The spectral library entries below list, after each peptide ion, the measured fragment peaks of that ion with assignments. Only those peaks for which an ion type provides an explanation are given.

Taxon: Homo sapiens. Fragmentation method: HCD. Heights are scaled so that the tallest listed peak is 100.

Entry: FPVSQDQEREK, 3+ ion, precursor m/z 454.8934
```text
[101.071, 6.2] Imm-Q
[112.087, 2.2] Imm-R-NH3
[120.081, 100.0] Imm-F
[129.102, 16.3] y1-H2O
[130.087, 7.6] y1-NH3
[147.113, 14.1] y1
[159.113, 13.1] int(VS-CO)
[169.134, 39.7] int(PV-CO)
[187.108, 14.9] int(VS)
[197.129, 13.3] int(PV)
[216.098, 6.7] int(SQ)
[217.134, 10.1] a2
[245.129, 4.9] b2
[336.670, 6.1] y5-NH3²⁺
[345.183, 2.4] y5²⁺
[405.870, 35.5] y10³⁺
[432.257, 6.2] y3
[458.214, 5.1] y7-NH3²⁺
[466.726, 6.2] y7²⁺
[510.242, 49.6] y8²⁺
[527.245, 4.5] int(PVSQD)
[551.266, 2.8] y9-NH3²⁺
[559.776, 40.0] y9²⁺
[561.301, 9.3] y4
[599.298, 2.3] y10-H2O²⁺
[672.330, 4.4] y5-NH3
[689.358, 11.3] y5
[804.385, 18.0] y6
[932.444, 7.5] y7
[1001.461, 2.5] y8-H2O
[1002.452, 4.9] y8-NH3
[1019.477, 35.6] y8
[1118.537, 4.7] y9
```
Estimated probability: 99%

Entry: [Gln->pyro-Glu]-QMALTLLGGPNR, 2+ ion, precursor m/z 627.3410
```text
[158.093, 1.6] y1-NH3
[175.120, 7.8] y1
[187.145, 4.3] int(LT-CO)
[197.130, 8.0] int(LT-H2O)
[212.104, 3.6] int(PN)
[215.086, 1.1] a2
[215.140, 8.0] int(LT)
[243.081, 2.1] b2
[268.167, 20.3] int(ALT-H2O)
[272.137, 2.1] y2-NH3
[286.124, 5.4] a3
[286.178, 4.8] int(ALT)
[314.119, 13.0] b3
[369.190, 5.5] y3-NH3
[386.217, 7.6] y3
[399.209, 10.2] a4
[426.212, 4.0] y4-NH3
[427.205, 7.8] b4
[443.239, 26.5] y4
[483.234, 9.6] y5-NH3
[500.261, 100.0] y5
[510.241, 62.5] b5-H2O
[528.252, 17.4] b5
[596.324, 5.8] y6-NH3
[613.346, 56.1] y6
[623.326, 12.1] b6-H2O
[641.337, 1.2] b6
[709.409, 1.0] y7-NH3
[726.430, 28.3] y7
[809.466, 1.0] y8-H2O
[827.479, 25.8] y8
```
Estimated probability: 99%

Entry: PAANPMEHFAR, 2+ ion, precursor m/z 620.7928
```text
[110.072, 6.0] Imm-H
[115.087, 1.3] int(AA-CO)
[120.081, 1.7] Imm-F
[141.102, 26.4] a2
[143.082, 1.3] int(AA)
[158.092, 1.8] y1-NH3
[169.097, 42.5] b2
[175.119, 7.5] y1
[186.087, 3.1] int(AN)
[212.103, 2.5] int(NP)
[212.139, 1.4] a3
[240.134, 26.2] b3
[246.157, 3.8] y2
[257.124, 2.3] int(AAN)
[283.141, 2.7] int(ANP)
[326.183, 8.8] a4
[337.151, 5.0] b4-NH3
[354.178, 27.1] b4
[358.145, 1.6] int(PME)
[393.225, 6.2] y3
[434.204, 2.6] b5-NH3
[444.214, 10.0] y7²⁺
[451.230, 1.4] b5
[501.237, 2.9] y8²⁺
[530.284, 17.0] y4
[536.753, 3.1] y9²⁺
[572.271, 3.0] y10²⁺
[611.793, 1.5] prec-H2O²⁺
[612.286, 3.8] prec-NH3²⁺
[641.316, 1.4] y5-H2O
[642.273, 1.3] int(PMEHF)
[659.327, 11.5] y5
[711.313, 1.3] b7
[713.311, 1.5] int(PMEHFA)
[790.368, 9.6] y6
[848.372, 1.6] b8
[869.411, 2.2] y7-H2O
[870.390, 2.8] y7-NH3
[887.420, 100.0] y7
[984.435, 2.8] y8-NH3
[1001.463, 23.6] y8
[1066.476, 1.5] b10
[1072.500, 25.9] y9
[1143.536, 11.3] y10
```
Estimated probability: 90%